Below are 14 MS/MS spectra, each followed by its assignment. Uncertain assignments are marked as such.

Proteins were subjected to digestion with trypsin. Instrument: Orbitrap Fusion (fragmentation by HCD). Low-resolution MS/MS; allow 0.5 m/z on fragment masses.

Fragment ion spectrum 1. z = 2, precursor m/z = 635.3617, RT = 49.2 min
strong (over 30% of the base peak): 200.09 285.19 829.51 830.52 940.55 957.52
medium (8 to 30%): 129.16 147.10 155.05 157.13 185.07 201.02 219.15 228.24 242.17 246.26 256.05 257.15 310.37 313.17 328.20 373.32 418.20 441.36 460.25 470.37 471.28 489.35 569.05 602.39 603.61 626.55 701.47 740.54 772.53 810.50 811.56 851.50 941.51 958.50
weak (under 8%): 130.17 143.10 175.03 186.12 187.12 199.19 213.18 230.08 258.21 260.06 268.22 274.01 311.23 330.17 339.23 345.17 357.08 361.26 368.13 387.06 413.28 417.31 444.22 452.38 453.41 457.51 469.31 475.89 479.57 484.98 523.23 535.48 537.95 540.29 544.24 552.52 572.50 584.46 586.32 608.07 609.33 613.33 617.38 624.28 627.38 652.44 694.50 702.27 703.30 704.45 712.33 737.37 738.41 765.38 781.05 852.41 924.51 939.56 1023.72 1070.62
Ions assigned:
m/z 147.10: y1 +K
m/z 246.26: y2 +V
m/z 361.26: y3 +D
m/z 418.20: y4 +G
m/z 489.35: y5 +A
m/z 602.39: y6 +L
m/z 701.47: y7 +V
m/z 772.53: y8 +A
m/z 829.51: y9 +G
m/z 957.52: y10 +Q
m/z 1070.62: y11 +I
m/z 200.09: b3 +GAA
m/z 313.17: b4 +I
m/z 441.36: b5 +Q
m/z 228.24: y2-H2O
m/z 584.46: y6-H2O
m/z 939.56: y10-H2O
m/z 940.55: y10-NH3
m/z 285.19: a4
m/z 413.28: a5
m/z 129.16: b2 or y1-H2O
m/z 470.37: a6 or y10-H2O++
m/z 626.55: p-H2O++
m/z 830.52: y9 isotope
m/z 941.51: y10-NH3 isotope
m/z 958.50: y10 isotope
Hits:
* GAAIQGAVLAGDVK, 0.99

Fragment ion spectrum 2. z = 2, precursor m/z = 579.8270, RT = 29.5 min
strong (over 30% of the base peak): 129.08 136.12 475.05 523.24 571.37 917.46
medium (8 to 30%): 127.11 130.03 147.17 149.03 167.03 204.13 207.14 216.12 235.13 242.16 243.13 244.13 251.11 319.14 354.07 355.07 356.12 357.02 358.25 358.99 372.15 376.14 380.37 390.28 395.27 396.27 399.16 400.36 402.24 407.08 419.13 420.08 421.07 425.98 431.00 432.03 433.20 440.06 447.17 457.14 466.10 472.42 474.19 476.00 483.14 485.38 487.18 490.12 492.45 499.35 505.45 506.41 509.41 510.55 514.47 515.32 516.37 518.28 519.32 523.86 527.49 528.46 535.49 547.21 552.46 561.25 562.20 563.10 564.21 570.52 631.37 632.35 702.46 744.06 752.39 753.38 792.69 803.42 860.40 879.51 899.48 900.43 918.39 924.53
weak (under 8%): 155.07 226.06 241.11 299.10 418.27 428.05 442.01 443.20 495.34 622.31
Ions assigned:
m/z 147.17: y1 +K
m/z 204.13: y2 +G
m/z 319.14: y3 +N[+0.9840]
m/z 390.28: y4 +A
m/z 518.28: y6 +GA
m/z 631.37: y7 +L
m/z 702.46: y8 +A
m/z 803.42: y9 +T
m/z 917.46: y10 +N
m/z 523.24: y11++ +K
m/z 242.16: b2 +IK
m/z 528.46: b5 +NTA
m/z 129.08: y1-H2O
m/z 899.48: y10-H2O
m/z 900.43: y10-NH3
m/z 519.32: y6 isotope
m/z 918.39: y10 isotope
Hits:
* IKNTALGAAN[+0.9840]GK, 0.95

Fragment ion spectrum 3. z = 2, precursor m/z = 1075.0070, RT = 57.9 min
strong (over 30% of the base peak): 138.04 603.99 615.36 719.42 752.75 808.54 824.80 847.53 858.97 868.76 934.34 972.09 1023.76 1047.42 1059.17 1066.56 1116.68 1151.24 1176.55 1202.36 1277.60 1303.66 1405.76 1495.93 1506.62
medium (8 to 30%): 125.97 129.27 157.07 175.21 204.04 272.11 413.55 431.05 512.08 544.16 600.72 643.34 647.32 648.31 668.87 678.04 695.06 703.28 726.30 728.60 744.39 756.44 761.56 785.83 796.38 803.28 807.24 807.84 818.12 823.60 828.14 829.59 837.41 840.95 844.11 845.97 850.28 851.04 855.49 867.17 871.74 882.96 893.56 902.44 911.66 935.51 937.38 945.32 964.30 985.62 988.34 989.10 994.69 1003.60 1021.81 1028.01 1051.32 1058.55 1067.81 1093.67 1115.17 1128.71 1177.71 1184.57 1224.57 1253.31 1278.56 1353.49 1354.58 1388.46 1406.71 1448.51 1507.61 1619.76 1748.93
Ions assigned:
m/z 175.21: y1 +R
m/z 648.31: y5
m/z 719.42: y6 +A
m/z 847.53: y7 +Q
m/z 934.34: y8 +S
m/z 1047.42: y9 +L
m/z 1176.55: y10 +E
m/z 1277.60: y11 +T
m/z 1405.76: y12 +Q
m/z 703.28: y12++
m/z 1506.62: y13 +T
m/z 1619.76: y14 +I
m/z 1748.93: y15 +E
m/z 272.11: b3 +VN[+0.9840]G
m/z 643.34: b6 +EEI
m/z 744.39: b7 +T
m/z 157.07: y1-H2O
m/z 512.08: b5-H2O
m/z 726.30: b7-H2O
m/z 855.49: b8-NH3
m/z 615.36: a6
m/z 935.51: y8 isotope
m/z 1177.71: y10 isotope
m/z 1278.56: y11 isotope
m/z 1406.71: y12 isotope
m/z 1507.61: y13 isotope
Hits:
* VN[+0.9840]GEEITQTELSQAVDMQR, 0.95

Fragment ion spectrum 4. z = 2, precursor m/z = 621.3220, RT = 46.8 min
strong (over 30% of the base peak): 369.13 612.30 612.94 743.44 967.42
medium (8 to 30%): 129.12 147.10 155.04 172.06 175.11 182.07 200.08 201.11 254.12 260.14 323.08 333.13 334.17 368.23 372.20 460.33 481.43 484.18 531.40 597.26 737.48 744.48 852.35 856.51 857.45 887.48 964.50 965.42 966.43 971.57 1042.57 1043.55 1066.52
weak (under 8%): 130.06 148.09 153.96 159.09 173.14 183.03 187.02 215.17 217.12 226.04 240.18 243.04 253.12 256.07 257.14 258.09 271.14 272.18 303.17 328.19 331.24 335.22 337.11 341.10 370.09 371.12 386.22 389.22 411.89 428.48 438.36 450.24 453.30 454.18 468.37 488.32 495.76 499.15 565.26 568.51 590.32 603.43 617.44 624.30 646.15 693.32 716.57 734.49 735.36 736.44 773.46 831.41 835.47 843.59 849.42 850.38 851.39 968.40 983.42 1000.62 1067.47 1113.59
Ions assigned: -
Hits: not identified

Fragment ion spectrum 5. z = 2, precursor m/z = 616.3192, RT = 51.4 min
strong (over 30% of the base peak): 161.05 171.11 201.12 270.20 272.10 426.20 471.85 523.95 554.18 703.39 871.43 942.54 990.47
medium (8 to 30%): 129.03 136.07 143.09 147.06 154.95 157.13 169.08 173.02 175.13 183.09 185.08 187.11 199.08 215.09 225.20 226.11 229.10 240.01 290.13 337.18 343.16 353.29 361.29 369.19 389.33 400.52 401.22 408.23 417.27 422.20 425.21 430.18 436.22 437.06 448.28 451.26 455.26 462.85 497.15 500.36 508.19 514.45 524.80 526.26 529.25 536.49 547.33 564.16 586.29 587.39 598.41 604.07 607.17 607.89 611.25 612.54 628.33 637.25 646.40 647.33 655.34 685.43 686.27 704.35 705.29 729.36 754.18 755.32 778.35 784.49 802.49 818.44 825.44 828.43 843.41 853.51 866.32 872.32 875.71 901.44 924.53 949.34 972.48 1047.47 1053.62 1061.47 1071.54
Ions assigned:
m/z 161.05: y2 +AA
m/z 290.13: y3 +E
m/z 361.29: y4 +A
m/z 529.25: y6 +PA
m/z 586.29: y7 +G
m/z 1061.47: y11
m/z 171.11: b2 +VA
m/z 270.20: b3 +V
m/z 417.27: b4 +F
m/z 646.40: b6 +TQ
m/z 703.39: b7 +G
m/z 871.43: b9 +PA
m/z 942.54: b10 +A
m/z 1071.54: b11 +E
m/z 272.10: y3-H2O
m/z 343.16: y4-H2O
m/z 500.36: b5-H2O
m/z 628.33: b6-H2O
m/z 853.51: b9-H2O
m/z 924.53: b10-H2O
m/z 143.09: a2 or y2-H2O
m/z 587.39: y7 isotope
m/z 647.33: b6 isotope
m/z 704.35: b7 isotope
m/z 872.32: b9 isotope
Hits:
* VAVFTQGPAAEAA, 0.99

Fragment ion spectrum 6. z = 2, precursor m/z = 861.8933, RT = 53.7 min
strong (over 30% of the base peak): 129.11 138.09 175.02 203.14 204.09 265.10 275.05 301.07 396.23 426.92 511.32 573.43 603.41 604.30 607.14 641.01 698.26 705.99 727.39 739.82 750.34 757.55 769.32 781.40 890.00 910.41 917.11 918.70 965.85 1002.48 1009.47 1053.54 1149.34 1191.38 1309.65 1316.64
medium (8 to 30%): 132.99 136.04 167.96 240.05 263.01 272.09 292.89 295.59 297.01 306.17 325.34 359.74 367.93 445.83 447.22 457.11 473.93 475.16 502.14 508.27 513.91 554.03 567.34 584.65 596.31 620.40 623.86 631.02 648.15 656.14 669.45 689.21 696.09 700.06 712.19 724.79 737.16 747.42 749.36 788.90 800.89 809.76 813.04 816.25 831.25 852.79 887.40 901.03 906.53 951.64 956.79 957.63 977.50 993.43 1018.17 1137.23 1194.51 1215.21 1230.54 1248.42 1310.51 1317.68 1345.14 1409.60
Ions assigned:
m/z 175.02: y1 +R
m/z 508.27: y4 +AFD
m/z 781.40: y7 +MAA
m/z 910.41: y8 +E
m/z 1009.47: y9 +V
m/z 1194.51: y11 +GQ
m/z 1309.65: y12 +N[+0.9840]
m/z 272.09: y2-H2O
m/z 240.05: b2-H2O
m/z 297.01: b3-H2O
m/z 396.23: b4-H2O
m/z 852.79: p-H2O++
m/z 1310.51: y12 isotope
Hits:
* EQGVN[+0.9840]GQVEMAAAFDR, 0.80

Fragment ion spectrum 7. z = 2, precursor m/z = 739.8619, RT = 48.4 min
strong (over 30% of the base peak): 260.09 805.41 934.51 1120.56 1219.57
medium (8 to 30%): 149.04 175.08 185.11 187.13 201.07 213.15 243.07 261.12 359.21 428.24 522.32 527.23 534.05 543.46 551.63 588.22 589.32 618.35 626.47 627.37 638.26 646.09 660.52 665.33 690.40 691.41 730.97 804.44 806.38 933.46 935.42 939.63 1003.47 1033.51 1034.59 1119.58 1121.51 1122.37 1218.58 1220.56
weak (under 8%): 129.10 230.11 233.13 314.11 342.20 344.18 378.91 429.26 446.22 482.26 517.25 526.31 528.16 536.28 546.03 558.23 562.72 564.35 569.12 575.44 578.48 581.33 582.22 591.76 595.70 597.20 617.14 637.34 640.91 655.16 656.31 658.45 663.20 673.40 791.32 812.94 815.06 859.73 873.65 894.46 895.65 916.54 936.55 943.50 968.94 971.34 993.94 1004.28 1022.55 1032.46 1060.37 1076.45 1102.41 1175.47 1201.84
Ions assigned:
m/z 175.08: y1 +R
m/z 589.32: y5
m/z 690.40: y6 +T
m/z 805.41: y7 +N[+0.9840]
m/z 934.51: y8 +E
m/z 1033.51: y9 +V
m/z 1120.56: y10 +S
m/z 1219.57: y11 +V
m/z 260.09: b2 +MQ
m/z 359.21: b3 +V
m/z 446.22: b4 +S
m/z 1175.47: b11
m/z 673.40: y6-NH3
m/z 243.07: b2-NH3
m/z 342.20: b3-NH3
m/z 428.24: b4-H2O
m/z 527.23: b5-H2O
m/z 656.31: b6-H2O
m/z 730.97: p-H2O++
m/z 691.41: y6 isotope
m/z 806.38: y7 isotope
m/z 935.42: y8 isotope
m/z 1034.59: y9 isotope
m/z 1121.51: y10 isotope
m/z 1220.56: y11 isotope
Hits:
* MQVSVEN[+0.9840]TTALER, 0.98

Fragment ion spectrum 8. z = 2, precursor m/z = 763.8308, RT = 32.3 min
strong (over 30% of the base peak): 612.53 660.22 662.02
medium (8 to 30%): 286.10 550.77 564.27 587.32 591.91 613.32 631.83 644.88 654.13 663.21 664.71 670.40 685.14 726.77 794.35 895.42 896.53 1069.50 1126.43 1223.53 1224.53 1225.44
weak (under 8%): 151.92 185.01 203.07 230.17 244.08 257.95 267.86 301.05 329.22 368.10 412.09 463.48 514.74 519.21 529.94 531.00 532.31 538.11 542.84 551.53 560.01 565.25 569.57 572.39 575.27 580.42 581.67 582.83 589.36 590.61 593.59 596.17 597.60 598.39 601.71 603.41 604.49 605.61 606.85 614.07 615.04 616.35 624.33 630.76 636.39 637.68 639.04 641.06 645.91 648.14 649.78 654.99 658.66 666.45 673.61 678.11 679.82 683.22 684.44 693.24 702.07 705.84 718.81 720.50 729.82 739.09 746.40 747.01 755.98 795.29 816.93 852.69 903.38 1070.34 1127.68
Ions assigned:
m/z 564.27: y5
m/z 693.24: y6 +E
m/z 794.35: y7 +T
m/z 895.42: y8 +T
m/z 1069.50: y9 +C[+71.0371]
m/z 1126.43: y10 +G
m/z 1223.53: y11 +P
m/z 612.53: y11++
m/z 203.07: b2 +DS
m/z 185.01: b2-H2O
m/z 286.10: b3-H2O
m/z 565.25: y5 isotope
m/z 795.29: y7 isotope
m/z 896.53: y8 isotope
m/z 1070.34: y9 isotope
m/z 1224.53: y11 isotope
Hits:
* DSTPGC[+71.0371]TTEGQGFR, 0.90

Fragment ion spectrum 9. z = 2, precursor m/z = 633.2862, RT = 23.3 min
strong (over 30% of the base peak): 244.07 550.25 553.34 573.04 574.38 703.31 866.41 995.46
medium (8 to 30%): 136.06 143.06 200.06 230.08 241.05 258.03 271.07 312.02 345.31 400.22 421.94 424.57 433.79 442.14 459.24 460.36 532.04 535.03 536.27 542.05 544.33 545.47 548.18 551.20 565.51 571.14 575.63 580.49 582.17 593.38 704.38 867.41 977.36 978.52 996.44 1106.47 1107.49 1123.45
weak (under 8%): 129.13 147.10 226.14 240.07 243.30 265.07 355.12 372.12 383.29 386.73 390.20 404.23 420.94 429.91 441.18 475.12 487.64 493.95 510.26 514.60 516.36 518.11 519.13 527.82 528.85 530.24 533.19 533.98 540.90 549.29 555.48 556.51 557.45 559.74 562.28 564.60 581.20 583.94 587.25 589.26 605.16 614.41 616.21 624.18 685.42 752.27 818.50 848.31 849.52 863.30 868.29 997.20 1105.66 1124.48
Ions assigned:
m/z 147.10: y1 +K
m/z 244.07: y2 +P
m/z 345.31: y3 +T
m/z 459.24: y4 +N
m/z 574.38: y5 +N[+0.9840]
m/z 703.31: y6 +E
m/z 866.41: y7 +Y
m/z 433.79: y7++
m/z 995.46: y8 +E
m/z 1123.45: y9 +Q
m/z 562.28: y9++
m/z 143.06: b2 +AA
m/z 271.07: b3 +Q
m/z 400.22: b4 +E
m/z 129.13: y1-H2O
m/z 226.14: y2-H2O
m/z 441.18: y4-H2O
m/z 442.14: y4-NH3
m/z 848.31: y7-H2O
m/z 977.36: y8-H2O
m/z 1106.47: y9-NH3
m/z 553.34: y9-H2O++
m/z 372.12: a4
m/z 136.06: immonium Y
m/z 460.36: y4 isotope
m/z 704.38: y6 isotope
m/z 867.41: y7 isotope
m/z 996.44: y8 isotope
m/z 1107.49: y9-NH3 isotope
m/z 1124.48: y9 isotope
Hits:
* AAQEYEN[+0.9840]NTPK, 0.95

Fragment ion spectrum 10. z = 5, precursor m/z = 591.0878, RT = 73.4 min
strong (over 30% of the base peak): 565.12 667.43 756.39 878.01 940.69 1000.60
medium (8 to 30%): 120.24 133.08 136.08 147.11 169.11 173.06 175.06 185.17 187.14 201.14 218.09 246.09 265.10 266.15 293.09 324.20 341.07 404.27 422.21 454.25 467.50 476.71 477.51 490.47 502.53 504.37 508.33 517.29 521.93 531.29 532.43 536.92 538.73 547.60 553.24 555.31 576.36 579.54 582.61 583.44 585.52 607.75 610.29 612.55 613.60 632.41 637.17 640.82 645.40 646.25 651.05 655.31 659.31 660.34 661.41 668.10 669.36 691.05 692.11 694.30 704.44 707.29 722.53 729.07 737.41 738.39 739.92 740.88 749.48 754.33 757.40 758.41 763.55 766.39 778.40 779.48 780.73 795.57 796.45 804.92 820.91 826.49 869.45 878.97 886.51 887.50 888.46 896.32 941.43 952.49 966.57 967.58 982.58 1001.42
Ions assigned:
m/z 147.11: y1 +K
m/z 341.07: y3 +GH
m/z 454.25: y4 +I
m/z 669.36: y6 +SQ
m/z 756.39: y7 +S
m/z 952.49: y9 +PV
m/z 246.09: b2 +C[+71.0371]A
m/z 886.51: b16++
m/z 1000.60: b18++ +ID
m/z 667.43: b18+++
m/z 218.09: a2
m/z 754.33: b14++ or y21+++
m/z 120.24: immonium F
m/z 136.08: immonium Y
m/z 757.40: y7 isotope
Hits:
* C[+71.0371]AFEVAAHDQGAHVTYIDPVSSQIGHK, 0.65

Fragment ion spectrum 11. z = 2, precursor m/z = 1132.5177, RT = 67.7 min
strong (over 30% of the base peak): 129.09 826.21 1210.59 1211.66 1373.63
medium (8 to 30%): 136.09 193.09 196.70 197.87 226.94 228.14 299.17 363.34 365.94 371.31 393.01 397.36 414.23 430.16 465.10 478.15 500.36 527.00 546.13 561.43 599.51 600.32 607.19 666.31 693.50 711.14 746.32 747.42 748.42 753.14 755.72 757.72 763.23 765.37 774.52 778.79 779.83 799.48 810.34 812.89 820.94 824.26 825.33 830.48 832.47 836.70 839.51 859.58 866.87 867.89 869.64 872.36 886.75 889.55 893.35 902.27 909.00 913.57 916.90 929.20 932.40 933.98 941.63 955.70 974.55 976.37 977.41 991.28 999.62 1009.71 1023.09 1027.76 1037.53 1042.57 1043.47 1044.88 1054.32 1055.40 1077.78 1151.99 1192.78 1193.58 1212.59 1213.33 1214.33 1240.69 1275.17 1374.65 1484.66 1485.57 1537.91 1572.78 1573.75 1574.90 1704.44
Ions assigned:
m/z 500.36: y5
m/z 1042.57: y10
m/z 1210.59: y12 +PA
m/z 1373.63: y13 +Y
m/z 1572.78: y15 +AQ
m/z 228.14: b2 +NL
m/z 299.17: b3 +A
m/z 414.23: b4 +D
m/z 561.43: b5 +F
m/z 763.23: b7 +MA
m/z 1193.58: y12-NH3
m/z 1484.66: y14-NH3
m/z 746.32: b7-NH3
m/z 1037.53: b9-NH3
m/z 136.09: immonium Y
m/z 1043.47: y10 isotope
m/z 1374.65: y13 isotope
m/z 1485.57: y14-NH3 isotope
m/z 1573.75: y15 isotope
Hits:
* NLADFMAQYPATNVEVAGHTD, 0.99

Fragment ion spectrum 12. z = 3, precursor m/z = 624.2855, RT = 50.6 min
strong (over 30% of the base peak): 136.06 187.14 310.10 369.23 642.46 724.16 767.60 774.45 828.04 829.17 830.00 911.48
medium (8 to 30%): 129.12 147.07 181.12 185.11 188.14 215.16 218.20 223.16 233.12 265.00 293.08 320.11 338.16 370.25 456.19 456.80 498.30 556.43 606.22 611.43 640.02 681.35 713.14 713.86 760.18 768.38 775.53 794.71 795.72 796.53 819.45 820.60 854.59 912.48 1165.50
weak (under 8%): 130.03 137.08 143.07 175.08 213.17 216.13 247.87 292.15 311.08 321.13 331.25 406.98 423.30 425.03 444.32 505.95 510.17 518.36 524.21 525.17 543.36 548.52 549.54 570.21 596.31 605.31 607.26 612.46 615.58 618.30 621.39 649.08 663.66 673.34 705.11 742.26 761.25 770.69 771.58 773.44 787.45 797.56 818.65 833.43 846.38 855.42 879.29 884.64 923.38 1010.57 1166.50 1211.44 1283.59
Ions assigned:
m/z 175.08: y1 +R
m/z 369.23: y3 +PP
m/z 185.11: y3++
m/z 498.30: y4 +E
m/z 611.43: y5 +I
m/z 774.45: y6 +Y
m/z 911.48: y7 +H
m/z 456.19: y7++
m/z 1010.57: y8 +V
m/z 556.43: y9++ +T
m/z 1283.59: y11 +GD
m/z 642.46: y11++
m/z 724.16: y12++ +Y
m/z 767.60: y13++ +S
m/z 854.59: y14++ +C[+71.0371]
m/z 338.16: b2 +YC[+71.0371]
m/z 760.18: b6
m/z 320.11: b2-H2O
m/z 742.26: b6-H2O
m/z 310.10: a2
m/z 136.06: immonium Y
m/z 370.25: y3 isotope
m/z 612.46: y5 isotope
m/z 775.53: y6 isotope
m/z 912.48: y7 isotope
Hits:
* YC[+71.0371]SYGDTVHYIEPPR, 0.75

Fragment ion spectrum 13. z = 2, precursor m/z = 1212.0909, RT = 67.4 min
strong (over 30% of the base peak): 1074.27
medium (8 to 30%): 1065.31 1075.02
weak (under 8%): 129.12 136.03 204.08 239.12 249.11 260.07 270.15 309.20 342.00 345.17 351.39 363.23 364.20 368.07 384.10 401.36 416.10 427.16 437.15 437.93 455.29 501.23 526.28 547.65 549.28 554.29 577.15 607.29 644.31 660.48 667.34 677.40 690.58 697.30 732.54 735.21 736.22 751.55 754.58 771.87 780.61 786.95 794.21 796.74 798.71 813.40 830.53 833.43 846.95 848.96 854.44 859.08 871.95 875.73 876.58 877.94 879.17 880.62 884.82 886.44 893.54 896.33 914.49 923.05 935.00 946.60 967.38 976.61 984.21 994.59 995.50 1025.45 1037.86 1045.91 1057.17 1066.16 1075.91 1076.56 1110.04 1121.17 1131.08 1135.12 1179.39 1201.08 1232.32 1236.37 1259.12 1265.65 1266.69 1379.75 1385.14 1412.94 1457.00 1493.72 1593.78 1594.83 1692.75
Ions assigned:
m/z 363.23: y3 +TDK
m/z 549.28: y4 +W
m/z 677.40: y5 +Q
m/z 893.54: y7 +SE
m/z 994.59: y8 +T
m/z 1265.65: y11 +SLA
m/z 1593.78: y14 +TNL
m/z 1692.75: y15 +V
m/z 846.95: y15++
m/z 1074.27: y20++
m/z 830.53: b8
m/z 129.12: y1-H2O
m/z 976.61: y8-H2O
m/z 1065.31: y20-H2O++
m/z 914.49: b9-NH3
m/z 249.11: a2
m/z 364.20: y3 isotope
m/z 1266.69: y11 isotope
Hits:
* YLPN[+0.9840]GNAVTNLSLATSEQWTDK, 0.70
* YLPNGN[+0.9840]AVTNLSLATSEQWTDK, 0.20
The fragments leave the site open.

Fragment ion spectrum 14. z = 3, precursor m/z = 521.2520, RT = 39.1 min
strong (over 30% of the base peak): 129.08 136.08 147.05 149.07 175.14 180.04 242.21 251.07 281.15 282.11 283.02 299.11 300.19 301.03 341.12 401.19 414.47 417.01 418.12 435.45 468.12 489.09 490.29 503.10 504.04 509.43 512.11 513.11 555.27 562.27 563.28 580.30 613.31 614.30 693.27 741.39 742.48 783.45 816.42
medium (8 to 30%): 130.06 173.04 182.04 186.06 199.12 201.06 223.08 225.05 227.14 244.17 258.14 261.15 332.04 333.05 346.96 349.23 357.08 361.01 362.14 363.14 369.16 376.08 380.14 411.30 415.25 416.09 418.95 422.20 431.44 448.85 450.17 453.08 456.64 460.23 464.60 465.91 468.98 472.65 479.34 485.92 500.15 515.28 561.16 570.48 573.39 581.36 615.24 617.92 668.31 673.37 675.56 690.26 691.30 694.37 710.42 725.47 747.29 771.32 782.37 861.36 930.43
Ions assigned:
m/z 175.14: y1 +R
m/z 349.23: y2 +C[+71.0371]
m/z 512.11: y3 +Y
m/z 613.31: y4 +T
m/z 741.39: y5 +Q
m/z 435.45: y6++ +Q
m/z 380.14: b3 +EIH
m/z 580.30: b5 +EA
m/z 411.30: b7++ +LQ
m/z 562.27: b5-H2O
m/z 515.28: p-H2O+++
m/z 136.08: immonium Y
m/z 581.36: b5 isotope
m/z 614.30: y4 isotope
Hits:
* EIHEALQQTYC[+71.0371]R, 0.90